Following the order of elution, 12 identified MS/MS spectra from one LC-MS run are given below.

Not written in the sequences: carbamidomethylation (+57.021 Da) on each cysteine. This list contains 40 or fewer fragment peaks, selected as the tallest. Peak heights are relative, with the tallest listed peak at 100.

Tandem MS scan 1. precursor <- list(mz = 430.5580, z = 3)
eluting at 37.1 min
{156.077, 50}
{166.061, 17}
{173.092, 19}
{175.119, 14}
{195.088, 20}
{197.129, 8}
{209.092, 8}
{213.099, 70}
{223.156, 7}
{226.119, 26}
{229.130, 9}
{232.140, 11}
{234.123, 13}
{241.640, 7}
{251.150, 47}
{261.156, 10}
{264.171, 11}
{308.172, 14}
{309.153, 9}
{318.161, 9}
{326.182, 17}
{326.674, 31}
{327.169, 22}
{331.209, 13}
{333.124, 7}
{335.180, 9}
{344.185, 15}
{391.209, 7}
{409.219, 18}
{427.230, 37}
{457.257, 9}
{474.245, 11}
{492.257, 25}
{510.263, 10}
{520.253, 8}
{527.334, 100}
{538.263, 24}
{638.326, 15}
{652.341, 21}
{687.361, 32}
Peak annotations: 175.119 is y1; 223.156 is a2; 251.150 is b2; 308.172 is b3; 335.180 is b7-H2O++; 344.185 is b7++; 520.253 is y9++; 687.361 is b7
Match: HIGGGHKQHYR (confidence 0.90)
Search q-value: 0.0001 | Organism: Alteromonas macleodii | Measured neutral mass: 1288.652 Da

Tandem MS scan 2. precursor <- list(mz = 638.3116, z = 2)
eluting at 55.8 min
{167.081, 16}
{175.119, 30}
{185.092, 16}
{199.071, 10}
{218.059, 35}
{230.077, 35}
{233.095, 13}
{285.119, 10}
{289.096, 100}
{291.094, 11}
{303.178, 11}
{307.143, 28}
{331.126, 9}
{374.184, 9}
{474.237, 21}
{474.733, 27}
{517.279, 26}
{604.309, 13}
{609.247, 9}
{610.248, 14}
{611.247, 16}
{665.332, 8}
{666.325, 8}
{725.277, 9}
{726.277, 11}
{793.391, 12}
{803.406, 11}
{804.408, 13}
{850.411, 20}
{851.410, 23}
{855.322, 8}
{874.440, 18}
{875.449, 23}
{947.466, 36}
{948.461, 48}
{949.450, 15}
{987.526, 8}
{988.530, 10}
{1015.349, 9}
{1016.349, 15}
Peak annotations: 218.059 is b2; 289.096 is b3; 307.143 is y2; 517.279 is y4; 604.309 is y5; 803.406 is y7; 874.440 is y8; 987.526 is y9
Match: CGAIAAQSPICK (confidence 0.99)
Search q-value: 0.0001 | Organism: Ruegeria pomeroyi | Measured neutral mass: 1274.609 Da

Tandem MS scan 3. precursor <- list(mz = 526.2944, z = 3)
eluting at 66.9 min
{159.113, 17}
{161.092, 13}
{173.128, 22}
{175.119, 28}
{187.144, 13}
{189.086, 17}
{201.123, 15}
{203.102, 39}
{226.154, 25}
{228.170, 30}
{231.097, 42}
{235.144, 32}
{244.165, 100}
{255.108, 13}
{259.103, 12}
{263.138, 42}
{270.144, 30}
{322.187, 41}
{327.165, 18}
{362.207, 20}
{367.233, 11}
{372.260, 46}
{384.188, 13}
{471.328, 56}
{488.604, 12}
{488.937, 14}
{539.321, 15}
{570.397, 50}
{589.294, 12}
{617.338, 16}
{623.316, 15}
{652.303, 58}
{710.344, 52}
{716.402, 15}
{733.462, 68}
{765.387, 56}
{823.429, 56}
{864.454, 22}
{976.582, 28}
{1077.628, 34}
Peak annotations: 226.154 is y2-H2O; 244.165 is y2; 259.103 is int(GNS); 362.207 is int(VYV); 367.233 is y6++; 372.260 is y3; 471.328 is y4; 539.321 is y10++; 570.397 is y5; 733.462 is y6; 976.582 is y9; 1077.628 is y10
Match: AGGNSLTGSVYVVKPK (confidence 0.90)
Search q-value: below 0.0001 | Organism: Ruegeria pomeroyi | Measured neutral mass: 1575.861 Da

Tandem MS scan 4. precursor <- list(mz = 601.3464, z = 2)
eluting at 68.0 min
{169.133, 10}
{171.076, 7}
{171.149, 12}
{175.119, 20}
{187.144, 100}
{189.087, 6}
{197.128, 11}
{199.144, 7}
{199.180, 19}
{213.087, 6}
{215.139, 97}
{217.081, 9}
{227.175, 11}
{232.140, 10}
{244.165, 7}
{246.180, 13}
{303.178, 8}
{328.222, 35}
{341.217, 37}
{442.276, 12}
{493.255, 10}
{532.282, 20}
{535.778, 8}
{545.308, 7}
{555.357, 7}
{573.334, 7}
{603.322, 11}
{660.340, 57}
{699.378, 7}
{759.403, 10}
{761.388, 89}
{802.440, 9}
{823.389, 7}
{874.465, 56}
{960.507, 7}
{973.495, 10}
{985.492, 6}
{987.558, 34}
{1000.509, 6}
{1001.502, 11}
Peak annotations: 175.119 is y1; 187.144 is a2; 197.128 is b2-H2O; 199.180 is int(II-CO); 215.139 is b2; 227.175 is int(II); 232.140 is y2; 328.222 is b3; 532.282 is y6; 603.322 is y7; 660.340 is y8; 761.388 is y9; 874.465 is y10; 987.558 is y11
Match: TIIITGAGSGVGR (confidence 0.99)
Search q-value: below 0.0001 | Organism: Ruegeria pomeroyi | Measured neutral mass: 1200.678 Da

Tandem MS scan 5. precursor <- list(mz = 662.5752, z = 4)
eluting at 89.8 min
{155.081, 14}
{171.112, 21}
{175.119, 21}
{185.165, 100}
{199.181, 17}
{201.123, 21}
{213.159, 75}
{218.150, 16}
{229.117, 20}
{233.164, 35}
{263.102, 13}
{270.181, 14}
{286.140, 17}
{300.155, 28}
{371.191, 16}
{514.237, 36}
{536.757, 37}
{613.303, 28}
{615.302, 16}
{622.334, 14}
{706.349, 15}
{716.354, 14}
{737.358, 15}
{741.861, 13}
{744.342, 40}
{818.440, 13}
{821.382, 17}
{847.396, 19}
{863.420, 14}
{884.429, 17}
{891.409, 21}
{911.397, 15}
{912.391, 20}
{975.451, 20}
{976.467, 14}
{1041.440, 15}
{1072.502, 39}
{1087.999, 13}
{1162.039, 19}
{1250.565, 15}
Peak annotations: 185.165 is a2; 213.159 is b2; 536.757 is y10++; 615.302 is y5; 847.396 is y7; 975.451 is y9; 1072.502 is y10; 1087.999 is y20++
Match: VLIFDTTLRDGEQSPGATMTHTEK (confidence 0.90)
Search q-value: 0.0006 | Organism: Ruegeria pomeroyi | Measured neutral mass: 2646.272 Da

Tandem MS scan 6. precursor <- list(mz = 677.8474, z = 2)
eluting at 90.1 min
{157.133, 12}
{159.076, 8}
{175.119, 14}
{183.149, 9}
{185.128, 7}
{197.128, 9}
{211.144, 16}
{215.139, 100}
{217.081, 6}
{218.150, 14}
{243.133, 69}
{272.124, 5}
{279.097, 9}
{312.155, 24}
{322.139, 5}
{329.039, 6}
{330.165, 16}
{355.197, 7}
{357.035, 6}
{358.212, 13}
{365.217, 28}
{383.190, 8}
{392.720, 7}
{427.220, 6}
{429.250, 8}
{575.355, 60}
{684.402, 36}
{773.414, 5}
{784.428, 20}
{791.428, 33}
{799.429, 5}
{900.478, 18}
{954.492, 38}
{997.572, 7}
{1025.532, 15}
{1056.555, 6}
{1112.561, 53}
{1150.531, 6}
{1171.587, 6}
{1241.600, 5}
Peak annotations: 159.076 is int(SA); 183.149 is int(PL-CO); 211.144 is int(PL); 215.139 is a2; 217.081 is int(ES); 218.150 is y2; 243.133 is b2; 279.097 is int(YD); 312.155 is b3-H2O; 322.139 is int(SAY); 330.165 is b3; 358.212 is int(PLF); 365.217 is y3; 383.190 is b4-H2O; 427.220 is int(DTPL); 429.250 is int(PLFA); 575.355 is y5; 773.414 is y7-H2O; 791.428 is y7; 954.492 is y8; 1025.532 is y9; 1112.561 is y10; 1241.600 is y11
Match: LESAYDTPLFAK (confidence 0.99)
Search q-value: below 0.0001 | Organism: Ruegeria pomeroyi | Measured neutral mass: 1353.680 Da

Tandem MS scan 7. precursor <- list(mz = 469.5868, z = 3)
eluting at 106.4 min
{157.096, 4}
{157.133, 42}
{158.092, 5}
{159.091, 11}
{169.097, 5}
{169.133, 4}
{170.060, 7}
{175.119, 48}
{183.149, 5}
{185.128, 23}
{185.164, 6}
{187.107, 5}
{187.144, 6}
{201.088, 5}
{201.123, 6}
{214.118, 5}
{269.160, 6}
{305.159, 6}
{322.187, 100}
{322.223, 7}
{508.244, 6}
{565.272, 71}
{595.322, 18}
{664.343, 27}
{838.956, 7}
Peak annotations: 157.096 is int(VG); 157.133 is a2; 158.092 is y1-NH3; 175.119 is y1; 185.128 is b2; 214.118 is int(VGG); 305.159 is y2-NH3; 322.187 is y2; 565.272 is y5; 664.343 is y6
Match: ALVGGMTIVGADFR (confidence 0.90)
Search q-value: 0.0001 | Organism: Ruegeria pomeroyi | Measured neutral mass: 1405.739 Da

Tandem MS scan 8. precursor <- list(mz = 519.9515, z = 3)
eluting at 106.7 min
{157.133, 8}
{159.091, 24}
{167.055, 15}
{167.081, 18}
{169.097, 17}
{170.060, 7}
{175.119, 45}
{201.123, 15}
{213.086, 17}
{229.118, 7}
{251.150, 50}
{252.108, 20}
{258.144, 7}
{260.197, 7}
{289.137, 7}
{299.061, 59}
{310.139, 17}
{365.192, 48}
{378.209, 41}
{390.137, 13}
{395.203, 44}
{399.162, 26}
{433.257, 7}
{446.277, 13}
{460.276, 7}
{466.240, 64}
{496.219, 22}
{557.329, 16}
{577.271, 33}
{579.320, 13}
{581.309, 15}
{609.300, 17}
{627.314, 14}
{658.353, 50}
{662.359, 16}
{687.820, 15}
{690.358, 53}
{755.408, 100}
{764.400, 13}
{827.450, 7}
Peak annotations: 159.091 is Imm-W; 201.123 is int(DL-CO); 213.086 is int(PD); 229.118 is int(DL); 251.150 is b2; 252.108 is int(HN); 260.197 is y2; 289.137 is b5++; 310.139 is int(PPD); 365.192 is b3; 378.209 is y6++; 446.277 is y3; 496.219 is int(PPDW); 577.271 is b5; 609.300 is int(PPDWL); 658.353 is y5; 662.359 is a6; 690.358 is b6; 755.408 is y6
Match: LHNPDLLPPDWLK (confidence 0.99)
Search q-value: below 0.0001 | Organism: Ruegeria pomeroyi | Measured neutral mass: 1556.833 Da

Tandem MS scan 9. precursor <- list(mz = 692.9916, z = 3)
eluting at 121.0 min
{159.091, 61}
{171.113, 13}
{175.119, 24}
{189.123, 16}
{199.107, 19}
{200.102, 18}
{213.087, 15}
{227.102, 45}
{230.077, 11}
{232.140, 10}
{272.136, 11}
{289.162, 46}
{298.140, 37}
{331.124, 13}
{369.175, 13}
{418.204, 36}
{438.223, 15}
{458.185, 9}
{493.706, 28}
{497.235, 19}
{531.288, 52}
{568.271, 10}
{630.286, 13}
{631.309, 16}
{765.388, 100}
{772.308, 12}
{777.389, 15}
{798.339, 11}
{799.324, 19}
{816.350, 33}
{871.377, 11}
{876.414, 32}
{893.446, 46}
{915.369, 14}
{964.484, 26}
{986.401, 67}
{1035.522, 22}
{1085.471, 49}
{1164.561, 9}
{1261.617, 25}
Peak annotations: 159.091 is Imm-W; 175.119 is y1; 199.107 is int(PE-CO); 200.102 is int(AQ); 227.102 is int(PE); 230.077 is int(DN); 272.136 is y2-NH3; 289.162 is y2; 298.140 is int(PEA); 331.124 is int(TDN); 369.175 is int(PEAA); 418.204 is y3; 438.223 is y7-H2O++; 497.235 is int(PEAAQ); 531.288 is y4; 568.271 is int(PEAAQA); 631.309 is y11++; 765.388 is y6; 798.339 is b7-H2O; 799.324 is b7-NH3; 816.350 is b7; 876.414 is y7-NH3; 893.446 is y7; 964.484 is y8; 1035.522 is y9; 1164.561 is y10; 1261.617 is y11
Match: ADWTDNLPEAAQAYLENR (confidence 0.99)
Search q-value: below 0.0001 | Organism: Ruegeria pomeroyi | Measured neutral mass: 2075.953 Da
Likely also present: APGHYDMVDVLGL (2+), giving 189.123 is y2; 772.308 is b7; 871.377 is b8; 986.401 is b9; 1085.471 is b10

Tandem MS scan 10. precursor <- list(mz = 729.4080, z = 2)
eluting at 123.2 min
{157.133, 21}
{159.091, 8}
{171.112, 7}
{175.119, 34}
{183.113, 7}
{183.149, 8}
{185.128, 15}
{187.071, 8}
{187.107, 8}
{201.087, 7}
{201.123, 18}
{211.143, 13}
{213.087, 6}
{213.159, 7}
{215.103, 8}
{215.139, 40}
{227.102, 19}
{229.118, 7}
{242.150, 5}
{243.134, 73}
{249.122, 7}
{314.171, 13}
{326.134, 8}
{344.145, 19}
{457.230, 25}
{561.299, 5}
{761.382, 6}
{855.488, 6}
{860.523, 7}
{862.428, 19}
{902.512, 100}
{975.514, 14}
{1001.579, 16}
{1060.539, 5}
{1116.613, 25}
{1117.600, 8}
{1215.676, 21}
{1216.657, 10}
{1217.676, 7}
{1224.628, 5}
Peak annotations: 175.119 is y1; 187.107 is int(VD-CO); 201.123 is int(EV-CO); 215.103 is int(VD); 215.139 is a2; 227.102 is int(PE); 229.118 is int(EV); 243.134 is b2; 314.171 is int(VDV); 326.134 is int(EVD-H2O); 344.145 is int(EVD); 457.230 is b4; 902.512 is y7; 1001.579 is y8; 1116.613 is y9; 1215.676 is y10
Match: IEVDVPEILFQR (confidence 0.90)
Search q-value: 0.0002 | Organism: Ruegeria pomeroyi | Measured neutral mass: 1456.801 Da

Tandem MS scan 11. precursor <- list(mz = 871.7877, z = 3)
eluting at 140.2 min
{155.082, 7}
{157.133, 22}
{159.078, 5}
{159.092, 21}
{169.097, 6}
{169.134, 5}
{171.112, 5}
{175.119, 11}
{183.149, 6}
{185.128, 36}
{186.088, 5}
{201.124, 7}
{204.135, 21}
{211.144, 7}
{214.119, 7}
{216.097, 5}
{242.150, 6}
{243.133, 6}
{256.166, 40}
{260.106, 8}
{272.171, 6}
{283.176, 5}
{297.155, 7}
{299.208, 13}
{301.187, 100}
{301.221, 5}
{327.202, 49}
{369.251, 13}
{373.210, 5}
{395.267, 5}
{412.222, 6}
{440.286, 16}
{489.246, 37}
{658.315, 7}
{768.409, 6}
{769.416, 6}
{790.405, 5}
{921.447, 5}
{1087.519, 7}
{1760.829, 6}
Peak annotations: 155.082 is int(PG); 157.133 is a2; 159.092 is Imm-W; 171.112 is int(LG); 183.149 is int(IP-CO); 185.128 is b2; 186.088 is int(AN); 204.135 is y2; 211.144 is int(IP); 214.119 is int(AAA); 242.150 is int(LGA); 256.166 is b3; 260.106 is int(GAM); 283.176 is y3-H2O; 299.208 is a4; 301.187 is y3; 327.202 is b4; 369.251 is int(AAIL); 440.286 is b5
Match: IAAAILGAMEVDEKGDLANWMIPGK (confidence 0.90)
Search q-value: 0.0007 | Organism: Ruegeria pomeroyi | Measured neutral mass: 2612.341 Da

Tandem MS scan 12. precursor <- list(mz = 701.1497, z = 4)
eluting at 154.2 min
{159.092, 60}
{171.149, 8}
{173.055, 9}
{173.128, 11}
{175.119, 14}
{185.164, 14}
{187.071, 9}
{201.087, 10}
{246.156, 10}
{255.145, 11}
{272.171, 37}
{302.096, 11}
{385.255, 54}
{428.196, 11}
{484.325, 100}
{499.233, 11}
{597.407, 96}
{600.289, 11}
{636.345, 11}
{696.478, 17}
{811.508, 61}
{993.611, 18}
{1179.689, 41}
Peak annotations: 159.092 is Imm-W; 175.119 is y1; 201.087 is int(AE); 255.145 is y2-NH3; 272.171 is y2; 385.255 is y3; 428.196 is int(PAGMA); 484.325 is y4; 499.233 is int(PAGMAA); 597.407 is y5; 696.478 is y6; 811.508 is y7; 993.611 is b10; 1179.689 is b11
Match: LKPGQVVSLAWPAGMAAEALDVLVLPR (confidence 0.90)
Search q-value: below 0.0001 | Organism: Ruegeria pomeroyi | Measured neutral mass: 2800.570 Da

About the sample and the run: Organisms in this study: Alteromonas macleodii and Ruegeria pomeroyi DSS-3. Experimental condition: strain: DSS-3; material: cells; medium: acetate. The proteins had been digested by trypsin. For these measurements the instrument was Orbitrap Fusion.